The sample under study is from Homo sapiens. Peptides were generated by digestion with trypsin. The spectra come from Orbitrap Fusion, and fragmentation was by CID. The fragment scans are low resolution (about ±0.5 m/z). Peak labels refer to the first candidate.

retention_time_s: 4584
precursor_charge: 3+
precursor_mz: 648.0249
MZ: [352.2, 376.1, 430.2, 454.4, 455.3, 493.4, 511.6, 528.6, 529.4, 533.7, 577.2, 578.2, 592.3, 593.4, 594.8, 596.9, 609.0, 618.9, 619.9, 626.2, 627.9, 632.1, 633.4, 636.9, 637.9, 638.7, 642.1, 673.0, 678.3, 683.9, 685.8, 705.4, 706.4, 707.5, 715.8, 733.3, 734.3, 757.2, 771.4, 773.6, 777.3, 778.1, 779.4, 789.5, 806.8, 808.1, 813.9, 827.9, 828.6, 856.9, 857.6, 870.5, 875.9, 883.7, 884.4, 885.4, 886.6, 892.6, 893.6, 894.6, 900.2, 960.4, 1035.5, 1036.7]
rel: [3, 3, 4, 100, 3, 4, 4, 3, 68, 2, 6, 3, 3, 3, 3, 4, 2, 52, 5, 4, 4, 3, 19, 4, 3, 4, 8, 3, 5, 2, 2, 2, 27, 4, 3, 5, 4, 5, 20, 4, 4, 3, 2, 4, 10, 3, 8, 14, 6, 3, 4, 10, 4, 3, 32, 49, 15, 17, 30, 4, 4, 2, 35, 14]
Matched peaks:
885.4	y7
618.9	y10++ +TLD[+21.9819]
806.8	y13++ +VFE
430.2	b2 +[+229.1629]-TV
706.4	b4 +FE
771.4	b11++
827.9	b12++ +L
884.4	b13++ +L
529.4	b7++ or y4
642.1	prec-H2O+++
707.5	b4 isotope
Top hit: [+229.1629]-TVFETLDIGWQLLR plus a sodium ion in place of a proton (+21.982 Da), site not determined
Match probability: 90%
Runners-up: none close
From protein: V-type proton ATPase subunit B, brain isoform (ATP6V1B2, P21281) | Position in protein: 472-485